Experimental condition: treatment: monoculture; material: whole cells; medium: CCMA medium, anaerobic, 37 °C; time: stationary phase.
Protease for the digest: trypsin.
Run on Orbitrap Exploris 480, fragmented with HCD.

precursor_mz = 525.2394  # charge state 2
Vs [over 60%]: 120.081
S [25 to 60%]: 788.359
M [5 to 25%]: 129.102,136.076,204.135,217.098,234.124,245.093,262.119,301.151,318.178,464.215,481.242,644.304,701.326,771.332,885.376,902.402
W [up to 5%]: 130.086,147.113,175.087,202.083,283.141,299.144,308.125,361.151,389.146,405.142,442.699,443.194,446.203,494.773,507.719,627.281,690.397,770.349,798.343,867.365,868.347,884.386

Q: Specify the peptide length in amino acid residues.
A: The peptide is 9 residues long.

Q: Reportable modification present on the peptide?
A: No.

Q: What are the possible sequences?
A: FNSGYYNGK
How sure: 0.99

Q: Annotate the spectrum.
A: 120.081 immonium F, 788.359 y7, 481.242 y4, 262.119 b2, 318.178 y3, 701.326 y6, 902.402 y8, 885.376 y8-NH3, 245.093 b2-NH3, 136.076 immonium Y, 644.304 y5, 204.135 y2, 129.102 y1-H2O, 464.215 y4-NH3, 301.151 y3-NH3, 234.124 a2, 771.332 y7-NH3, 770.349 y7-H2O, 308.125 internal-SGY, 147.113 y1, 884.386 y8-H2O, 442.699 y8-H2O^2+, 443.194 y8-NH3^2+, 202.083 internal-NS, 389.146 b4-NH3, 627.281 y5-NH3, 130.086 y1-NH3

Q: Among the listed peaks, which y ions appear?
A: y1, y2, y3, y4, y5, y6, y7 and y8.